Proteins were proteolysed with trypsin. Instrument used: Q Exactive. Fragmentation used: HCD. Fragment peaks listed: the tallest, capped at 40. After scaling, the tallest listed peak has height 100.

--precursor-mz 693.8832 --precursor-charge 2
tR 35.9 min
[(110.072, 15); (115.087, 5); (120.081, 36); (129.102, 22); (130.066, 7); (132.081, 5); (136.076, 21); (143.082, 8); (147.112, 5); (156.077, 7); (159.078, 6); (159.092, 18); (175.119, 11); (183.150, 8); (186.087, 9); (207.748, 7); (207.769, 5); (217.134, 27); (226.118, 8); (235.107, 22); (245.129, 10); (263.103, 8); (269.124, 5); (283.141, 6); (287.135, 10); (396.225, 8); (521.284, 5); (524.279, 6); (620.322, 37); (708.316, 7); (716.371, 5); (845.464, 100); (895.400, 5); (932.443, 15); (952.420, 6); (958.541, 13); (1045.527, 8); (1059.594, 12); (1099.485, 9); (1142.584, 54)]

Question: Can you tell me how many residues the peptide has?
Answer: A total of 13 residues.

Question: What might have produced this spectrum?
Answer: AAGQTLPQVAQFR - 0.99

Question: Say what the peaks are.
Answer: 175.12 [y1] | 521.28 [y4] | 845.46 [y7] | 958.54 [y8] | 1059.59 [y9] | 143.08 [b2] | 524.28 [b6-H2O] | 115.09 [a2] | 269.12 [internal GQT-H2O] | 287.14 [internal GQT] | 396.23 [internal PQVA] | 120.08 [F immonium]
Likely also present: FPPLSEAAQEAAR, 2+, precursor 693.86. Ions: 245.13 [b2] | 716.37 [y7] | 932.44 [y9] | 1045.53 [y10] | 1142.58 [y11]